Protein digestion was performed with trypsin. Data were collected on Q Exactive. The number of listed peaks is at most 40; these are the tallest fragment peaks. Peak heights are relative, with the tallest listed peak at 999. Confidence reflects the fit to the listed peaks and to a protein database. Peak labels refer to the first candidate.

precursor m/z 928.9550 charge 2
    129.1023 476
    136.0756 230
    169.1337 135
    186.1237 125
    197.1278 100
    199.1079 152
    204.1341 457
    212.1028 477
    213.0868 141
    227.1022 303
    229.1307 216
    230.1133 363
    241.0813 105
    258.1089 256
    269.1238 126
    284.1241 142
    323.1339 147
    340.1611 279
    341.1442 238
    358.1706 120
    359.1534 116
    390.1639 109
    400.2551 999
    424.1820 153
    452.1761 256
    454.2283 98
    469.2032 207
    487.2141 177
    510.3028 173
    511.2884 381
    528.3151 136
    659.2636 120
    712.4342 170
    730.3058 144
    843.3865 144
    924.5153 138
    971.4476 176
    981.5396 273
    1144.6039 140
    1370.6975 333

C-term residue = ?
Lysine, i.e. K.

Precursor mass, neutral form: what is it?
1855.895 Da, the result of (m/z minus 1.00728) times 2.

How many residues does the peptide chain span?
A total of 18 residues.

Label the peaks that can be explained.
y2 204.1341, y4 400.2551, y5 528.3151, y7 712.4342, y9 924.5153, y10 981.5396, y11 1144.6039, y13 1370.6975, b3 230.1133, b4 358.1706, b5 487.2141, y1-H2O 129.1023, y2-H2O 186.1237, y5-NH3 511.2884, b3-H2O 212.1028, b4-H2O 340.1611, b4-NH3 341.1442, b5-H2O 469.2032, int PV-CO 169.1337, int PV 197.1278, int EP-CO 199.1079, int PD 213.0868, int EP 227.1022, int QE 258.1089, int PDA 284.1241, int TQE 359.1534, int PEY 390.1639, int PEYGPD 659.2636, imm(Y) 136.0756

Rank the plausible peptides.
  AGTQEPEYGPDAIQPVGK (0.99)